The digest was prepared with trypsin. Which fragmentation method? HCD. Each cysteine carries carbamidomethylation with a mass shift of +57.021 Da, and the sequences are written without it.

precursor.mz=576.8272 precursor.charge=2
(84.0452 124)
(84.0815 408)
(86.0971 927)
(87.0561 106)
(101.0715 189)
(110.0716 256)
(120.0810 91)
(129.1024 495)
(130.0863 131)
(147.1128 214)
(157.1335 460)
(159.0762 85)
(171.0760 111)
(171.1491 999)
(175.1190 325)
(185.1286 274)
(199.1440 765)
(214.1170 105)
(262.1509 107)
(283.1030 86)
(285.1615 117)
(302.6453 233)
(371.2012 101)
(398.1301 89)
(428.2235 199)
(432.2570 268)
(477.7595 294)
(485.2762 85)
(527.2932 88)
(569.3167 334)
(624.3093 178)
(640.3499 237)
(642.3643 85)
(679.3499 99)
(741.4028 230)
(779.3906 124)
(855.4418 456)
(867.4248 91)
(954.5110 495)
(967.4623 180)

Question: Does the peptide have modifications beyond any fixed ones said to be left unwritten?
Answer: No, none to report.

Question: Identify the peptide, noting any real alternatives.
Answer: VVVNTAHGISR 99%

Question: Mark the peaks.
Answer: 175.1190 y(1), 262.1509 y(2), 432.2570 y(4), 569.3167 y(5), 285.1615 y(5)++, 640.3499 y(6), 741.4028 y(7), 371.2012 y(7)++, 855.4418 y(8), 428.2235 y(8)++, 954.5110 y(9), 477.7595 y(9)++, 527.2932 y(10)++, 199.1440 b(2), 171.1491 a(2), 214.1170 internal-VN, 86.0971 imm L/I, 87.0561 imm N, 110.0716 imm H